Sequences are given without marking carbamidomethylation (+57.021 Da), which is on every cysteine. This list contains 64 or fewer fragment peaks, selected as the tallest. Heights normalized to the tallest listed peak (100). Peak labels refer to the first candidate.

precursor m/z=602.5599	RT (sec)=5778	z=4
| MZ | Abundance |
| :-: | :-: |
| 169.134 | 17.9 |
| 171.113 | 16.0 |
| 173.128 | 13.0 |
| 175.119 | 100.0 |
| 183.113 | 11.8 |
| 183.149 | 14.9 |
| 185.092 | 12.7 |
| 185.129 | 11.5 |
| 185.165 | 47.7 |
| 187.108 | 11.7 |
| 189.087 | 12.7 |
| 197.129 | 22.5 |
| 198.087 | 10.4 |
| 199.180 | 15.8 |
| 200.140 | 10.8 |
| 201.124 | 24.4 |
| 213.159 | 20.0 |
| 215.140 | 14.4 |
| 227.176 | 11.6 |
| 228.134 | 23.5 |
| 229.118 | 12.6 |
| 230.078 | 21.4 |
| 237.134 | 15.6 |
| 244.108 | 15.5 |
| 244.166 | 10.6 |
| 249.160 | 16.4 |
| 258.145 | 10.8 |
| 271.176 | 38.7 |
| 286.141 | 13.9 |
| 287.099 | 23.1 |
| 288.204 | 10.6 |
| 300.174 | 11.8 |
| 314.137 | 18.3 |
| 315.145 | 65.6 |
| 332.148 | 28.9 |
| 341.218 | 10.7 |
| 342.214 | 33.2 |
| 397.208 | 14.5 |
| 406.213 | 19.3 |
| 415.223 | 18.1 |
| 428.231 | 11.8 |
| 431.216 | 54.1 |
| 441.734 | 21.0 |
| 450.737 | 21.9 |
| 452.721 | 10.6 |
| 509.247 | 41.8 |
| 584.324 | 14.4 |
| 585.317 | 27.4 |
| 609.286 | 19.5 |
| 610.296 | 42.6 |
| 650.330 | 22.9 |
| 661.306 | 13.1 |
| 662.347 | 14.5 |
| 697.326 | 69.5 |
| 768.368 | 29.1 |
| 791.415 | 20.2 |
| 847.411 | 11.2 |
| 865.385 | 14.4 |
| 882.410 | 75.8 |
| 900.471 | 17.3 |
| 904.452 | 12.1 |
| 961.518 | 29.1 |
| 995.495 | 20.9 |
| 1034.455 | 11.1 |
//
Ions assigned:
y1: 175.119
y4: 509.247
y5: 610.296
y6: 697.326
y7: 768.368
y8: 882.410
y9: 995.495
b3: 332.148
b4: 431.216
b8(2+): 415.223
b9: 900.471
b9(2+): 450.737
b13(2+): 650.330
y8-NH3: 865.385
b3-H2O: 314.137
b8-H2O(2+): 406.213
b9-H2O(2+): 441.734
internal VP-CO: 169.134
internal GL: 171.113
internal VT-CO: 173.128
internal VT-H2O: 183.113
internal AL: 185.129
internal ST: 189.087
internal VP: 197.129
internal LI-CO: 199.180
internal LN-CO: 200.140
internal VT: 201.124
internal LI: 227.176
internal LN: 228.134
internal ND: 230.078
internal HV: 237.134
internal DGL: 286.141
internal NDG: 287.099
internal LIN: 341.218
Match: GHHVPVTTALNDGLINASTGNYR (confidence 99%)
Monoisotopic mass: 2406.2040 Da | Precursor mass error: +2.7 ppm | Bonds covered: 12 of 22 | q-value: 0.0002 | Measured neutral mass: 2406.210 Da | Residues the ladder does not order: G1-H3, P5-T8, L10-G13, G20-Y22

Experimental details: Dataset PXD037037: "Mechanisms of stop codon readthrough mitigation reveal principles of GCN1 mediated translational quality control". The study's record names Caenorhabditis elegans and Homo sapiens. The proteins had been digested by trypsin. MS2 spectra: HCD, acquired on Q Exactive HF.